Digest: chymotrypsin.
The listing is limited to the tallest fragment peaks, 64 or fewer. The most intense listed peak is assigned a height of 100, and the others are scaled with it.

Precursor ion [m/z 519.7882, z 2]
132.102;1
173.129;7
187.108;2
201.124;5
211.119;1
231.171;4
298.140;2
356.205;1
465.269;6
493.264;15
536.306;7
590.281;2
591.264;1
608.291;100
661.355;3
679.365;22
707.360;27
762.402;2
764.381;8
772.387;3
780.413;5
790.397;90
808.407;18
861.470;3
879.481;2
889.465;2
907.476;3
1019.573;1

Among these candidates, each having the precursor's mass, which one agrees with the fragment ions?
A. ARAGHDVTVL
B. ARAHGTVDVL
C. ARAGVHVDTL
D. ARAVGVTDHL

A fits best.

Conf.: 99%
Identified fragments:
y1: 132.102
y2: 231.171
b4: 356.205
b5: 493.264
b6: 608.291
b7: 707.360
b8: 808.407
b9: 907.476
b2-NH3: 211.119
b6-H2O: 590.281
b6-NH3: 591.264
b8-H2O: 790.397
b9-H2O: 889.465
a5: 465.269
a7: 679.365
a8: 780.413
a9: 879.481
VT-CO internal: 173.129
VT internal: 201.124